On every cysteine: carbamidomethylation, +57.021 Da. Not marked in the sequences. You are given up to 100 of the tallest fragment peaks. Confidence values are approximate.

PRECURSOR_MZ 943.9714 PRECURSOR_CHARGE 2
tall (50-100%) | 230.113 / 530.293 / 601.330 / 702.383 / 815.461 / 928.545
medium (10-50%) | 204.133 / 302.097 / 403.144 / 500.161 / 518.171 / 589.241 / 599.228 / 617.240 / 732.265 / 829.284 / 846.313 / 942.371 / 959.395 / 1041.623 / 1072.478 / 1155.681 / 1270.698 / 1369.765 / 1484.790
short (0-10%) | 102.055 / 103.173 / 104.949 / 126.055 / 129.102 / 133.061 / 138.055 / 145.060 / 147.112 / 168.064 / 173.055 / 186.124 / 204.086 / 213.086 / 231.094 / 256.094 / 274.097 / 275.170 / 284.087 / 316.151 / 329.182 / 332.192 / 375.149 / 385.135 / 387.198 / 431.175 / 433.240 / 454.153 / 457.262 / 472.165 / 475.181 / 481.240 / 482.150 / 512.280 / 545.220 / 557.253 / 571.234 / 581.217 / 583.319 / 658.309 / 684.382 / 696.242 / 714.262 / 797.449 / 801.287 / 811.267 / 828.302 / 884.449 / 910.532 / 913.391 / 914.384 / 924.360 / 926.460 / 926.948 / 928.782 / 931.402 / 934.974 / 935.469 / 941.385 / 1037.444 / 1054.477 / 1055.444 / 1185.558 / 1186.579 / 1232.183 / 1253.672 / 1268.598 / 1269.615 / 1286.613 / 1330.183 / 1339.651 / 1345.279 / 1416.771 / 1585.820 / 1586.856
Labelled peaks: 147.11 -> y1, 204.13 -> y2, 275.17 -> y3, 332.19 -> y4, 433.24 -> y5, 530.29 -> y6, 601.33 -> y7, 702.38 -> y8, 815.46 -> y9, 928.55 -> y10, 1041.62 -> y11, 1155.68 -> y12, 1270.70 -> y13, 1369.77 -> y14, 1484.79 -> y15, 173.06 -> b2, 302.10 -> b3, 403.14 -> b4, 518.17 -> b5, 617.24 -> b6, 732.27 -> b7, 846.31 -> b8, 959.40 -> b9, 1072.48 -> b10, 1185.56 -> b11, 1286.61 -> b12, 129.10 -> y1-H2O, 186.12 -> y2-H2O, 512.28 -> y6-H2O, 583.32 -> y7-H2O, 797.45 -> y9-H2O, 910.53 -> y10-H2O, 1253.67 -> y13-NH3, 284.09 -> b3-H2O, 385.14 -> b4-H2O, 500.16 -> b5-H2O, 599.23 -> b6-H2O, 714.26 -> b7-H2O, 828.30 -> b8-H2O, 829.28 -> b8-NH3, 941.39 -> b9-H2O, 942.37 -> b9-NH3, 1054.48 -> b10-H2O, 1055.44 -> b10-NH3, 1268.60 -> b12-H2O, 1339.65 -> b13-H2O, 145.06 -> a2, 375.15 -> a4, 589.24 -> a6, 931.40 -> a9, 934.97 -> p-H2O(2+), 230.11 -> TGA internal, 316.15 -> TDV internal, 431.18 -> TDVD internal, 102.06 -> imm E, 935.47 -> p-H2O(2+) 13C
Candidate peptides:
* N(deam)GETDVDNILLTAPTGAGK: very high
Mods: deamidation on N1 | Formula: C79H131N21O32 | Calculated monoisotopic mass: 1885.9269 Da | Error: +0.7 ppm | Intensity explained: 84% | Backbone bonds with an ion: 17 of 18 | Residues whose order the peaks leave open: N1-G2

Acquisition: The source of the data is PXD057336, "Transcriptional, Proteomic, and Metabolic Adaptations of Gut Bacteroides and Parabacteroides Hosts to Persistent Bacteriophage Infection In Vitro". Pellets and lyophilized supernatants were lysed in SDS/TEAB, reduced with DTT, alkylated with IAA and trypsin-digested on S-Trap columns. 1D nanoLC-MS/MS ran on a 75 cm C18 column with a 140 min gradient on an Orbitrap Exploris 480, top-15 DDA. The digesting enzyme was trypsin. Fragment spectra were generated by HCD and measured on Orbitrap Exploris 480.